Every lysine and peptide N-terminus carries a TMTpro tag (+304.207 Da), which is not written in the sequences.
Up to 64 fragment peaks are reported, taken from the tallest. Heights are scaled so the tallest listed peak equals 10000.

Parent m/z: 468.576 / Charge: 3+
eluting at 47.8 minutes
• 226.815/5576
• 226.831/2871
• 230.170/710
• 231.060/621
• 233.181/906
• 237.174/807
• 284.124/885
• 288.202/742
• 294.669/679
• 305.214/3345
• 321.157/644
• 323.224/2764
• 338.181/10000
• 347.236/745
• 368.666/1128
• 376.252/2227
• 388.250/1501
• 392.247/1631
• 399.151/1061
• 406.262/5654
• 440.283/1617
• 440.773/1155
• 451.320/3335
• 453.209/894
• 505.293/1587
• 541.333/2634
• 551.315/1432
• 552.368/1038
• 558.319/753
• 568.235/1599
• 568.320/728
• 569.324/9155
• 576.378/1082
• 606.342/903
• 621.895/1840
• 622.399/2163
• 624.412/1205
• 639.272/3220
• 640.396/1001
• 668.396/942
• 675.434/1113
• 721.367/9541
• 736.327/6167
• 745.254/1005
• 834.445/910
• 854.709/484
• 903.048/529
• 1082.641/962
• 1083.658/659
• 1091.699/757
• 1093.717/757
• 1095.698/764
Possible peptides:
1. TYVPADDYR (99%)
Chemical formula: C57[13C]7H95N13[15N]2O20
Calculated mass: 1402.7053 Da
Backbone bonds with an ion: 7 of 8
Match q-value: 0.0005
Observed mass: 1402.706 Da
Order taken from the database: Y8-R9
Fragment assignments: {"338.181": "y2", "569.324": "b2", "736.327": "y6", "406.262": "b1", "305.214": "intact tag", "639.272": "y5", "541.333": "a2", "568.235": "y4", "551.315": "b2-H2O", "368.666": "y6++", "399.151": "int PADD", "640.396": "a3", "668.396": "b3", "453.209": "y3", "284.124": "int PAD", "321.157": "y2-NH3", "231.060": "int DD"}

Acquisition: Cleaved with trypsin. Acquired on Orbitrap Fusion Lumos.